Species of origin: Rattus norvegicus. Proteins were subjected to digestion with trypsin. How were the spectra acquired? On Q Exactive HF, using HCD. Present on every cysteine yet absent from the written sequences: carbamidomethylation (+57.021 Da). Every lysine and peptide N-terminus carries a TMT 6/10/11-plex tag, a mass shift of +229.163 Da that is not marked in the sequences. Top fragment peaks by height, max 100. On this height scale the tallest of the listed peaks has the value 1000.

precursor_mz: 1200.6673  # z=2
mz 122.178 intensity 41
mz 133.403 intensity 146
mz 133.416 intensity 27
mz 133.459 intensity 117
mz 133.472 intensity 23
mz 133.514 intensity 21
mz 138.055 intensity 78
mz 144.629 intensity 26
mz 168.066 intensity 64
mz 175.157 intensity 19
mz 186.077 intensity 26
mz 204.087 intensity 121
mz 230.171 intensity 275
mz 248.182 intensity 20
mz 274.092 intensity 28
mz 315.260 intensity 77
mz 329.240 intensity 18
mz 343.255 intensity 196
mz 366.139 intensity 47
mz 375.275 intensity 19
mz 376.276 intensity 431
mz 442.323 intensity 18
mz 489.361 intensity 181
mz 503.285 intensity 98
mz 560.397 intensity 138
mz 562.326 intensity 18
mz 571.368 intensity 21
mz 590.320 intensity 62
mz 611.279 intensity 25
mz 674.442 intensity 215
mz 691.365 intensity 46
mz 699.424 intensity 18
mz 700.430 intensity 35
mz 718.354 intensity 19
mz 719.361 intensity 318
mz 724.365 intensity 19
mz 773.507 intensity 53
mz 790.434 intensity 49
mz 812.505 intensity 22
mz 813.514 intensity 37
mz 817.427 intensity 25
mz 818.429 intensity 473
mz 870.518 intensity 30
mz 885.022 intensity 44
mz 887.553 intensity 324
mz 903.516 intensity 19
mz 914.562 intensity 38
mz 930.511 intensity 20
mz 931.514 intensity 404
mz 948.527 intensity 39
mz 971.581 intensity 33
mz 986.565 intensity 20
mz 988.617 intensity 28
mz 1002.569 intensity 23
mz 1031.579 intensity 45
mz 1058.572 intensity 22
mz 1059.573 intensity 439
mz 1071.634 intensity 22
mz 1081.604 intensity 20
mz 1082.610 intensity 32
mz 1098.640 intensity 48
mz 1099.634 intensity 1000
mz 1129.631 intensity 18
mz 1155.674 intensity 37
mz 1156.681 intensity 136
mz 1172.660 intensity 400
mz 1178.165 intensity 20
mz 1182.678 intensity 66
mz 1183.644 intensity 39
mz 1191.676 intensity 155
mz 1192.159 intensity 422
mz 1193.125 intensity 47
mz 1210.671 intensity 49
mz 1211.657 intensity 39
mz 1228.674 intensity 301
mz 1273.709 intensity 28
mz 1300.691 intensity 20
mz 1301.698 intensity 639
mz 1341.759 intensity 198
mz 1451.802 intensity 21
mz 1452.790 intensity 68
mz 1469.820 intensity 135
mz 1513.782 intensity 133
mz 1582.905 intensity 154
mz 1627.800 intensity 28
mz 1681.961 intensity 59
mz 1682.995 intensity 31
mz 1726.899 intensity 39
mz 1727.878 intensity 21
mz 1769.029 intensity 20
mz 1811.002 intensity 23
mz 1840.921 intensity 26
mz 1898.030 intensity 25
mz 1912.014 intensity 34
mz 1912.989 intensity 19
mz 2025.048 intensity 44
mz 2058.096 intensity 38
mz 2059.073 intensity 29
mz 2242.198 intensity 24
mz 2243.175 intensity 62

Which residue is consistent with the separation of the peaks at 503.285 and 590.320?
The two peaks differ by 87.035; this matches serine (S), residue mass 87.032.

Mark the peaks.
230.17 intact tag, 315.26 a1, 343.26 b1, 376.28 y1, 489.36 y2, 503.29 b2, 560.40 y3, 562.33 a3, 590.32 b3, 611.28 int(PDNVNA), 674.44 y4, 691.37 a4, 719.36 b4, 773.51 y5, 790.43 a5, 818.43 b5, 870.52 y6-NH3, 887.55 y6, 903.52 a6, 931.51 b6, 1031.58 a7, 1059.57 b7, 1082.61 y8-NH3, 1099.63 y8, 1172.66 b8, 1192.16 parent-NH3++, 1210.67 y9-H2O, 1211.66 y9-NH3, 1228.67 y9, 1273.71 a9, 1301.70 b9, 1341.76 y10, 1451.80 y11-H2O, 1452.79 y11-NH3, 1469.82 y11, 1513.78 b11, 1582.91 y12, 1681.96 y13, 1726.90 b13, 1811.00 y14, 1840.92 b14, 1898.03 y15, 2025.05 b16, 2058.10 y16

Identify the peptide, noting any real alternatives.
ICSEVLQLEPDNVNALK
ID confidence: almost certain, 99%

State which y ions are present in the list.
y1, y2, y3, y4, y5, y6, y8, y9, y10, y11, y12, y13, y14, y15 and y16.

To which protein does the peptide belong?
DnaJ homolog subfamily C member 3 (Dnajc3, Q9R0T3), residues 328 to 344.

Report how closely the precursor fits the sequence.
Compared with the calculated m/z (1200.6641), the error amounts to +2.7 ppm.

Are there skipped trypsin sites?
It has none.